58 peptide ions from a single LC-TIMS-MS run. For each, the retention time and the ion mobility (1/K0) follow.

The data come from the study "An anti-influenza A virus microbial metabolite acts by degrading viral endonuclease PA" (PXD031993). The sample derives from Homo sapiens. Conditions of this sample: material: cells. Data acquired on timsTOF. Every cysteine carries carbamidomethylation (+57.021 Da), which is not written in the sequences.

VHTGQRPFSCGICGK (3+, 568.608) RT 12.8 min; 1/K0 = 0.829
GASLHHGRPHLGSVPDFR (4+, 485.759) RT 18.7 min; 1/K0 = 0.817
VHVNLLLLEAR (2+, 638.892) RT 55.5 min; 1/K0 = 0.977
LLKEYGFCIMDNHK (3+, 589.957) RT 40.7 min; 1/K0 = 0.879
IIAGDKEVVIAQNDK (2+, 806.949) RT 23.7 min; 1/K0 = 1.089
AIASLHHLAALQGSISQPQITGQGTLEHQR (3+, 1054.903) RT 45.2 min; 1/K0 = 1.155
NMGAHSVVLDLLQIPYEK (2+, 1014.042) RT 78.0 min; 1/K0 = 1.204
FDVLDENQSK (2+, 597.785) RT 30.3 min; 1/K0 = 0.901
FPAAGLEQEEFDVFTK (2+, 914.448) RT 71.2 min; 1/K0 = 1.131
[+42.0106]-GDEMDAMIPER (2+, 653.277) RT 52.5 min; 1/K0 = 0.975
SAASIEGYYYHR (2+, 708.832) RT 26.9 min; 1/K0 = 1.012
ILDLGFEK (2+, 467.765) RT 50.2 min; 1/K0 = 0.814
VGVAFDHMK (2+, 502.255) RT 22.3 min; 1/K0 = 0.872
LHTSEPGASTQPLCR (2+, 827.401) RT 14.4 min; 1/K0 = 1.049
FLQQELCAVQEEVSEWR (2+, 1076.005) RT 81.7 min; 1/K0 = 1.212
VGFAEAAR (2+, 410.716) RT 16.7 min; 1/K0 = 0.798
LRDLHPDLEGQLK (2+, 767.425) RT 27.5 min; 1/K0 = 1.060
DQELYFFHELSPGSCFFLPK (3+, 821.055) RT 83.7 min; 1/K0 = 0.979
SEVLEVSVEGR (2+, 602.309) RT 33.9 min; 1/K0 = 0.905
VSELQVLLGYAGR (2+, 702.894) RT 76.8 min; 1/K0 = 0.958
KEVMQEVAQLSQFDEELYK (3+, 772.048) RT 66.5 min; 1/K0 = 0.933
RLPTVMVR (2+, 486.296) RT 24.2 min; 1/K0 = 0.855
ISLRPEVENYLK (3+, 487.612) RT 46.1 min; 1/K0 = 0.821
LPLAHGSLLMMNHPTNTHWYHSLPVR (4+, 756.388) RT 49.8 min; 1/K0 = 1.003
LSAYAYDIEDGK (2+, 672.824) RT 35.5 min; 1/K0 = 0.973
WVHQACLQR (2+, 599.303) RT 13.3 min; 1/K0 = 0.937
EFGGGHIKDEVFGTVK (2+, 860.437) RT 36.3 min; 1/K0 = 1.114
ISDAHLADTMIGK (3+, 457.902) RT 31.1 min; 1/K0 = 0.776
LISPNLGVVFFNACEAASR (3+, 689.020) RT 80.8 min; 1/K0 = 0.885
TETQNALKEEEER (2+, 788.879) RT 9.3 min; 1/K0 = 1.107
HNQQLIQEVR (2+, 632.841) RT 15.8 min; 1/K0 = 0.965
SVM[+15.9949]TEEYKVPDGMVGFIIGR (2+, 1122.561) RT 70.1 min; 1/K0 = 1.274
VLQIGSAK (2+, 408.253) RT 18.1 min; 1/K0 = 0.762
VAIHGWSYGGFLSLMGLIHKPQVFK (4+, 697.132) RT 81.4 min; 1/K0 = 0.922
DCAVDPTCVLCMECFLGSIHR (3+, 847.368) RT 81.1 min; 1/K0 = 1.032
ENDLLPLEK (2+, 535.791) RT 46.4 min; 1/K0 = 0.908
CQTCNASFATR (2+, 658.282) RT 11.9 min; 1/K0 = 0.941
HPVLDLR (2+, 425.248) RT 33.0 min; 1/K0 = 0.781
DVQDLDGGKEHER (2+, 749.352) RT 7.6 min; 1/K0 = 1.021
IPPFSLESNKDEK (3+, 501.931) RT 34.4 min; 1/K0 = 0.831
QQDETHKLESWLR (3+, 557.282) RT 35.8 min; 1/K0 = 0.852
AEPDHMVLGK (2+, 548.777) RT 16.4 min; 1/K0 = 0.885
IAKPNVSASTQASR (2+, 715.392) RT 9.4 min; 1/K0 = 1.014
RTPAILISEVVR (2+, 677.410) RT 48.4 min; 1/K0 = 0.997
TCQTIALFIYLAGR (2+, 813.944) RT 84.3 min; 1/K0 = 1.065
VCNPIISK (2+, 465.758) RT 20.6 min; 1/K0 = 0.798
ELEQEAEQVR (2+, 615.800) RT 16.5 min; 1/K0 = 0.915
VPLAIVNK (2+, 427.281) RT 30.9 min; 1/K0 = 0.781
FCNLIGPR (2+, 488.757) RT 34.0 min; 1/K0 = 0.828
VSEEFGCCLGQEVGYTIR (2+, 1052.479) RT 57.5 min; 1/K0 = 1.193
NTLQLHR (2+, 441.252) RT 9.9 min; 1/K0 = 0.787
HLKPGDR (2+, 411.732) RT 1.3 min; 1/K0 = 0.784
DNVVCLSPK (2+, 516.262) RT 25.8 min; 1/K0 = 0.870
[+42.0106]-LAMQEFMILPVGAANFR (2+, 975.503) RT 85.5 min; 1/K0 = 1.172
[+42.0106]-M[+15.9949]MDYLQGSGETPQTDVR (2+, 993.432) RT 30.6 min; 1/K0 = 1.154
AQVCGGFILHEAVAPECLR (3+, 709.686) RT 54.5 min; 1/K0 = 0.898
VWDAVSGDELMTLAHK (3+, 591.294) RT 59.1 min; 1/K0 = 0.895
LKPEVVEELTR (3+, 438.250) RT 35.7 min; 1/K0 = 0.769